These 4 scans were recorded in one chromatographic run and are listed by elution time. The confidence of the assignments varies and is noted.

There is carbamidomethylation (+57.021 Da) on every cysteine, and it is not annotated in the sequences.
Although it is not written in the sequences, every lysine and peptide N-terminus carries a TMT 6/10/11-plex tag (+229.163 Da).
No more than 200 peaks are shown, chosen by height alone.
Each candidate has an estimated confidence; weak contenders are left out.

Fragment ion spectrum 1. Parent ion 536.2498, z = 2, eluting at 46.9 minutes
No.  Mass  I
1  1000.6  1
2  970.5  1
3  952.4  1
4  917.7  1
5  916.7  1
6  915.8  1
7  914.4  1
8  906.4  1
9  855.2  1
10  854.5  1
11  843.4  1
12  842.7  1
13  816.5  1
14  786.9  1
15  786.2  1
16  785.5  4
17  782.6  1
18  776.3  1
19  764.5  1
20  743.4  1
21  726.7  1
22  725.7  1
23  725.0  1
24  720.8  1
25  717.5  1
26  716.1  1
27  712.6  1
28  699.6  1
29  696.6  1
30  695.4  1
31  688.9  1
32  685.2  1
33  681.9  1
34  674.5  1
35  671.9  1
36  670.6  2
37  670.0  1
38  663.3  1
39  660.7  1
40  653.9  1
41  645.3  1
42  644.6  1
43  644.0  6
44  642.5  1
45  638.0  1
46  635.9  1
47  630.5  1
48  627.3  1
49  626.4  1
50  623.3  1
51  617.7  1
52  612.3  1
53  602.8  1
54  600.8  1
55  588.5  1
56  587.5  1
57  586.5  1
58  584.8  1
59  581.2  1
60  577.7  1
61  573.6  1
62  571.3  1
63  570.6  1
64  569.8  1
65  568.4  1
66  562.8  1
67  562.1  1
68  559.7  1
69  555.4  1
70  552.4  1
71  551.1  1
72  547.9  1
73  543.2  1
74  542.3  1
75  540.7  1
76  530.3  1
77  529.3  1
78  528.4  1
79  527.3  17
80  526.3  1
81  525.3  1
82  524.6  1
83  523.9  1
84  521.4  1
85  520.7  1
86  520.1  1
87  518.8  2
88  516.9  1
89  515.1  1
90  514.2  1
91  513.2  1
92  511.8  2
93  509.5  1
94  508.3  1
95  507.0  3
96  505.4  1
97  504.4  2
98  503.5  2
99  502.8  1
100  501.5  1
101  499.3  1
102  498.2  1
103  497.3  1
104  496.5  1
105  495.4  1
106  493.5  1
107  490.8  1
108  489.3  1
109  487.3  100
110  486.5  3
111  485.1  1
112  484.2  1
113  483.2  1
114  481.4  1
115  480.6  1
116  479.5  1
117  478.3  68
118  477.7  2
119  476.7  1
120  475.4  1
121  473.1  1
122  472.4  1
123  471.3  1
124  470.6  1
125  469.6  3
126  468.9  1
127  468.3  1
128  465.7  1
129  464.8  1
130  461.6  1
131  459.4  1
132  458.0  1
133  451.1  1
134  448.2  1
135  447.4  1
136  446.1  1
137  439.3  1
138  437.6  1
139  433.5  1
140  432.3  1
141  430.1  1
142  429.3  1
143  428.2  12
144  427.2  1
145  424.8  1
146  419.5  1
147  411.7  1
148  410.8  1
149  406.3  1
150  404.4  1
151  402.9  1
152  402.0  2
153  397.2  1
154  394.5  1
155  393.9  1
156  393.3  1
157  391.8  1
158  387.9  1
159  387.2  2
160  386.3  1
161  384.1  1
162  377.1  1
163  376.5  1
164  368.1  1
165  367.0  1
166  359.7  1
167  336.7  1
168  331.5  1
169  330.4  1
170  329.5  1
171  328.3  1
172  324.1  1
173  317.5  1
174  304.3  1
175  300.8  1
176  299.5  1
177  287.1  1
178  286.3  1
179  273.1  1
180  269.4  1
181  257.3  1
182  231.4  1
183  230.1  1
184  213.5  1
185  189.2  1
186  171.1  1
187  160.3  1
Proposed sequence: VVNQDS(+79.97)T
Match confidence: favoured
Other contenders: VVNQDST(+79.97) (outside chance)
Protein: Fibroblast growth factor 12 (Fgf12, P61329) | Organism: Mus musculus
Peak labels for the leading candidate: 428.2 (b2); 429.3 (b2 iso1); 487.3 (p-H3PO4²⁺); 527.3 (p-H2O²⁺); 644.0 (y5); 785.5 (b5)

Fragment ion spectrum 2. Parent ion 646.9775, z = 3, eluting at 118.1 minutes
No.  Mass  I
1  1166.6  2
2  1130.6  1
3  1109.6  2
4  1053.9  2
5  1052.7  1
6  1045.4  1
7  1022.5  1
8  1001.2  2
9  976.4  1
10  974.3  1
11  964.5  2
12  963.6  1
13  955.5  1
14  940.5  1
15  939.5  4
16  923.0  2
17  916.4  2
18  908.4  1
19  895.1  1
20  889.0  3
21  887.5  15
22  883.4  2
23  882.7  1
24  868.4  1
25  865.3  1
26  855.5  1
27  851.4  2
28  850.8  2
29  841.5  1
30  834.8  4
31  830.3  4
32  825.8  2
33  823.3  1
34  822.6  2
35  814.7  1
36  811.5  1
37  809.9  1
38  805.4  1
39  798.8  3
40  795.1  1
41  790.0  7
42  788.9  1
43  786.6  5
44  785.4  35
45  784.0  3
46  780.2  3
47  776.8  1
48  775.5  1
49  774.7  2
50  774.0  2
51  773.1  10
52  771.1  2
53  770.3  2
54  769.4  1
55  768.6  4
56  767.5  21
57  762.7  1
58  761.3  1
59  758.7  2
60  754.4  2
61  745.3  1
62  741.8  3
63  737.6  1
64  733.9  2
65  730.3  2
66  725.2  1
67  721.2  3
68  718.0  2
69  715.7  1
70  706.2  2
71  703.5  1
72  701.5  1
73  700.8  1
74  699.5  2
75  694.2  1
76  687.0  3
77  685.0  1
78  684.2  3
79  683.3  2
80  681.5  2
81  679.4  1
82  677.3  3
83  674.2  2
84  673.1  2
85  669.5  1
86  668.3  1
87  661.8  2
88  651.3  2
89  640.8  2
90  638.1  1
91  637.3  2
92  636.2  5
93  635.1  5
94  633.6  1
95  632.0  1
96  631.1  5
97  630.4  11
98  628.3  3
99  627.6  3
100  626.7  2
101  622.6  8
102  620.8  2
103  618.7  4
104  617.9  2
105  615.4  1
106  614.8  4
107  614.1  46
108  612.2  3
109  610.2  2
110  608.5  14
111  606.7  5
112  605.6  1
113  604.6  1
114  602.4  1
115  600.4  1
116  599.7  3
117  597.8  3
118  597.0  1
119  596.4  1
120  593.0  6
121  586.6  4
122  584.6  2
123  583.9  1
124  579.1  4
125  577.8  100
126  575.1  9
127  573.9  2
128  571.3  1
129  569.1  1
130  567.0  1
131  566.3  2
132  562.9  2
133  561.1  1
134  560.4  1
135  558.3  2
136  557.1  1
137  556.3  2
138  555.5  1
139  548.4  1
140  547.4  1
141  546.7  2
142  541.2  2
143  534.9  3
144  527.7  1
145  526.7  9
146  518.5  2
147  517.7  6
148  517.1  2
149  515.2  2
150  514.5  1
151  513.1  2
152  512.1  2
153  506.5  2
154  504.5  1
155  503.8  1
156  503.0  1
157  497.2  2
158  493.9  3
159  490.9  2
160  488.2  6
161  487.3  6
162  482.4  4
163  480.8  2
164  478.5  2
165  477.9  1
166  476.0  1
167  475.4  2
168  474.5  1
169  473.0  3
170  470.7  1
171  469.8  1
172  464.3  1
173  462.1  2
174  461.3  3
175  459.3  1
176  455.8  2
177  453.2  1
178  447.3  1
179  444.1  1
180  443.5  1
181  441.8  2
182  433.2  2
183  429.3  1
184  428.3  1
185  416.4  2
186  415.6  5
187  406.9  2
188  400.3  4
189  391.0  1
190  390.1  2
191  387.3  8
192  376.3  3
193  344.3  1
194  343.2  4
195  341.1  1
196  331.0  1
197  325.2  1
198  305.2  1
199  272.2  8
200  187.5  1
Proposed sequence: SS(+79.97)SLTPGLGGPDSMAPR
Match confidence: uncertain
Other contenders: SSS(+79.97)LTPGLGGPDSMAPR (outside chance); S(+79.97)SSLTPGLGGPDSMAPR (outside chance)
Protein: Protein shisa-7 (Shisa7, Q8C3Q5) | Organism: Mus musculus
Peak labels for the leading candidate: 272.2 (y2); 343.2 (y3); 526.7 (b8²⁺); 575.1 (b10-H2O²⁺); 577.8 (y12²⁺); 614.1 (p-H3PO4³⁺); 767.5 (b5-H2O); 768.6 (b5-H2O iso1); 773.1 (y7); 774.0 (y7 iso1); 785.4 (b5); 786.6 (b5 iso1); 830.3 (y8); 887.5 (y9); 939.5 (b7); 940.5 (b7 iso1)

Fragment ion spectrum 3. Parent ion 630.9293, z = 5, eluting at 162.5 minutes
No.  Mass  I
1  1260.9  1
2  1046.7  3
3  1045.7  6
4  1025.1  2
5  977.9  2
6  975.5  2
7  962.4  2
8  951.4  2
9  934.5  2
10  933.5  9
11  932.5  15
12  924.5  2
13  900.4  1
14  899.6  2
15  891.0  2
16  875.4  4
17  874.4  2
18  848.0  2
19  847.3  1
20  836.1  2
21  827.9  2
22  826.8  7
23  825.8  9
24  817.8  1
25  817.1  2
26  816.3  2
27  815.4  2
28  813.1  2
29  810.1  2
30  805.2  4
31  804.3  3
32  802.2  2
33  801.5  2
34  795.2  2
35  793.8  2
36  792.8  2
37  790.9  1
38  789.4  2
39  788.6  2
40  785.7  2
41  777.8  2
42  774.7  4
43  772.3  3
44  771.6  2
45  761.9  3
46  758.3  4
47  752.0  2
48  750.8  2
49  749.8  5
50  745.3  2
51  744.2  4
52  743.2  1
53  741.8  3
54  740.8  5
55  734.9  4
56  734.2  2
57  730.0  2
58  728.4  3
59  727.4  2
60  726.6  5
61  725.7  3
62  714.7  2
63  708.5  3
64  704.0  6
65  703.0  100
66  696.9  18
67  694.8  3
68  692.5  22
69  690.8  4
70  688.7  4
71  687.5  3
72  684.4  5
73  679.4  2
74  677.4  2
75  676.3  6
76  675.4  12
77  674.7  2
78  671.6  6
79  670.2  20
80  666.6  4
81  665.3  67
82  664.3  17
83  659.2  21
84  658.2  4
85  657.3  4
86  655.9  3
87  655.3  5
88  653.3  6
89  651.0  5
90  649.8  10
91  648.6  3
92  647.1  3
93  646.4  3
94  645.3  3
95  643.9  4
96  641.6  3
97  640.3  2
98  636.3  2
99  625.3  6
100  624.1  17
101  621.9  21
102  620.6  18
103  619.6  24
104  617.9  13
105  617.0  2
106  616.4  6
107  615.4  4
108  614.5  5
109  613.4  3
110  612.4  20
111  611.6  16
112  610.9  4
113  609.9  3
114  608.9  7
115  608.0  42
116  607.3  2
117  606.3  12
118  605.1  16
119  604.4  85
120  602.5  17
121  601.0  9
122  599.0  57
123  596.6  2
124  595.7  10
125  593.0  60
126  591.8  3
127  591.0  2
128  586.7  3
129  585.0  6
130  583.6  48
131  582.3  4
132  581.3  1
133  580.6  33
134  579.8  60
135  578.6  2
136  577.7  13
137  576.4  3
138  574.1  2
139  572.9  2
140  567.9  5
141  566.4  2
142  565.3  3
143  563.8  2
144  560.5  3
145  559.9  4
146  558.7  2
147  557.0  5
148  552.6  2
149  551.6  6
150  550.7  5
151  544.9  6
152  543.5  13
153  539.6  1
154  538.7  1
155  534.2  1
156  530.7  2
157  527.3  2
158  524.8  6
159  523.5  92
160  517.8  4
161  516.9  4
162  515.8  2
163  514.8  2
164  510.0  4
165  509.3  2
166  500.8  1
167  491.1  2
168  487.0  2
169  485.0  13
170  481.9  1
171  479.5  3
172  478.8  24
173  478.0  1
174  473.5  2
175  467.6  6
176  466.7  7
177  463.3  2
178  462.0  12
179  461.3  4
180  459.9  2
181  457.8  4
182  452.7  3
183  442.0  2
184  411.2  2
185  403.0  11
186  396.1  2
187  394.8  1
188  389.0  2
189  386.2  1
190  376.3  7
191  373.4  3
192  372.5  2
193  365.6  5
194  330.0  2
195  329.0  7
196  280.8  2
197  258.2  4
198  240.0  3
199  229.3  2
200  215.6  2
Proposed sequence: NMTVEQLLTGSPTS(+79.97)PTVEPEKPTR
Match confidence: favoured
Other contenders: NMTVEQLLTGS(+79.97)PTSPTVEPEKPTR (outside chance); NMTVEQLLT(+79.97)GSPTSPTVEPEKPTR (outside chance); NMTVEQLLTGSPT(+79.97)SPTVEPEKPTR (outside chance)
Protein: (E3-independent) E2 ubiquitin-conjugating enzyme UBE2O (Ube2o, Q6ZPJ3) | Organism: Mus musculus
Peak labels for the leading candidate: 403.0 (b5²⁺); 478.8 (y6²⁺); 523.5 (b7²⁺); 543.5 (y7²⁺); 576.4 (b3); 579.8 (b8²⁺ or y14-H3PO4³⁺); 583.6 (y13³⁺); 593.0 (y8²⁺); 599.0 (y15-H3PO4³⁺); 611.6 (p-H3PO4⁵⁺); 612.4 (y14³⁺); 665.3 (y16³⁺); 675.4 (b4); 676.3 (b4 iso1); 703.0 (y17³⁺); 825.8 (y12²⁺ or y13-H3PO4²⁺); 932.5 (b6)

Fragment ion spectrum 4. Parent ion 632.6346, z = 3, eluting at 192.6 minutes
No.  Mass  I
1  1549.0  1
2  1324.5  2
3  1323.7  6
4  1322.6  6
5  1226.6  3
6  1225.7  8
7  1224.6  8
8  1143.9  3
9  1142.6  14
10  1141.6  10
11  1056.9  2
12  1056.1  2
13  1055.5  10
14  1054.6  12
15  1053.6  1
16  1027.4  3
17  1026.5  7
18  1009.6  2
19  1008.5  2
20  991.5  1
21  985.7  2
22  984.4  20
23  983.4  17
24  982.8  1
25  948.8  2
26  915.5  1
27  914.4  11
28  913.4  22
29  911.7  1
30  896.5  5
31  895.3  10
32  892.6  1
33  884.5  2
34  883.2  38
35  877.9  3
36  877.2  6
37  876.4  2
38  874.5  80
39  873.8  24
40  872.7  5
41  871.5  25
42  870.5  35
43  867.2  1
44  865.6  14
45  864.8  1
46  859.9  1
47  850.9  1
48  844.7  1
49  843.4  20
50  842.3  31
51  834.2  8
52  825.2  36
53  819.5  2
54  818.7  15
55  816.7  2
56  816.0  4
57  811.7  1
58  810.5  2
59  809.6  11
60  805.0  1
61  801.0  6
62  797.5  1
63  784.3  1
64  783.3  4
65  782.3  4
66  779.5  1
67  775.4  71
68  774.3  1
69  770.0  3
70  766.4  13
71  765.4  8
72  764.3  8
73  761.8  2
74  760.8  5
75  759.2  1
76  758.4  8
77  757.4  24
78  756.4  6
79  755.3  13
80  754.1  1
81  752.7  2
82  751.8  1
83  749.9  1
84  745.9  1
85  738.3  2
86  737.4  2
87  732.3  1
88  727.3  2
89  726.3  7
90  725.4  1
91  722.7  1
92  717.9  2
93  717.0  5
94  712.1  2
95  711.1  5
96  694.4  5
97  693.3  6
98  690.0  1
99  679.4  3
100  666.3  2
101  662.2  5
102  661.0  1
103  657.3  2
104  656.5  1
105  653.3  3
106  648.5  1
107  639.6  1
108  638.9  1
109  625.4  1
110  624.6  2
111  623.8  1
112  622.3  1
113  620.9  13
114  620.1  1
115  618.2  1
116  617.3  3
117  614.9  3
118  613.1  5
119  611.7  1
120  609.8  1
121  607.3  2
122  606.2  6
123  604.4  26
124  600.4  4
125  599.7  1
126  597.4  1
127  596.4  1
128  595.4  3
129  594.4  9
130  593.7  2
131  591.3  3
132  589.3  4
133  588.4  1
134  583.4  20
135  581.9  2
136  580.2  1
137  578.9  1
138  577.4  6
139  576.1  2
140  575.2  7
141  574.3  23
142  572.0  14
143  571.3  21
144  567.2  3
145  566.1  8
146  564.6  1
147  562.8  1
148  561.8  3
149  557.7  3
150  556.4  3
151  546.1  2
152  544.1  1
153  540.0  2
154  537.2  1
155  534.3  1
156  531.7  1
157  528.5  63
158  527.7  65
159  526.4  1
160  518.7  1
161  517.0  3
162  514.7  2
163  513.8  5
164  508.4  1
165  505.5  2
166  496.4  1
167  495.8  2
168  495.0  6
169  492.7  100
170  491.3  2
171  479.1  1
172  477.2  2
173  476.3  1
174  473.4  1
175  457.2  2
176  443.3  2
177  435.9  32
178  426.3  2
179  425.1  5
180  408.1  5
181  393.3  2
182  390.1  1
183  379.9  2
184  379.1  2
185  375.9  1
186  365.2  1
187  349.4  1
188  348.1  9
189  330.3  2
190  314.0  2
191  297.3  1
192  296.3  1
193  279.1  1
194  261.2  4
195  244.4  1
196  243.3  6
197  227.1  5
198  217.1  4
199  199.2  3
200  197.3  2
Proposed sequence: YGSGYLLAST(+79.97)PESEL
Match confidence: probable
Molecular formula: C79[13C]4H128N16[15N]O31P | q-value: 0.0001 | Protein: Sodium-dependent neutral amino acid transporter SLC6A17 (Slc6a17, Q8BJI1) | Organism: Mus musculus
Peak labels: 261.2 (y2); 348.1 (y3); 435.9 (b6²⁺); 477.2 (y4); 492.7 (b7²⁺); 527.7 (b8²⁺); 571.3 (b9²⁺); 574.3 (y5); 575.2 (y5 iso1); 594.4 (b4); 595.4 (b4 iso1); 755.3 (y6); 756.4 (y6 iso1); 757.4 (b5); 758.4 (b5 iso1); 775.4 (b12²⁺); 809.6 (b13-H2O²⁺); 818.7 (b13²⁺); 834.2 (b14-H3PO4²⁺); 842.3 (y7); 843.4 (y7 iso1); 870.5 (b6); 871.5 (b6 iso1); 883.2 (b14²⁺); 895.3 (y8-H2O); 896.5 (y8-H2O iso1); 913.4 (y8); 914.4 (y8 iso1); 983.4 (b7); 1026.5 (y9); 1027.4 (y9 iso1); 1054.6 (b8); 1055.5 (b8 iso1); 1141.6 (b9); 1224.6 (b10-H3PO4); 1322.6 (b10); 1323.7 (b10 iso1)

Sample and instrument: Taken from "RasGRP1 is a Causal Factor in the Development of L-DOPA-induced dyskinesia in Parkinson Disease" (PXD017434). The specimen is from Mus musculus. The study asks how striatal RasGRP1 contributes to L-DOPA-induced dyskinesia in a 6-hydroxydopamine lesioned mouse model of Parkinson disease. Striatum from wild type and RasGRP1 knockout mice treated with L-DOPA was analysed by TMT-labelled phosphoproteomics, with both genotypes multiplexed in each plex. Striatum lysed in RIPA, acetone precipitated, reduced/alkylated, trypsin digested, TMT labelled and pooled; phosphopeptides enriched with Fe-NTA; nanoLC on PepMap C18 (240 min gradient), Orbitrap Fusion SPS-MS3. Conditions of this sample: material: striatum; treatment: L-DOPA; extract: phosphopeptide enrichment (Fe-NTA). Enzymatic digestion was performed using trypsin. The peptide ions were fragmented by CID; the mass spectrometer was Orbitrap Fusion. Fragment m/z values are accurate only to about 0.5.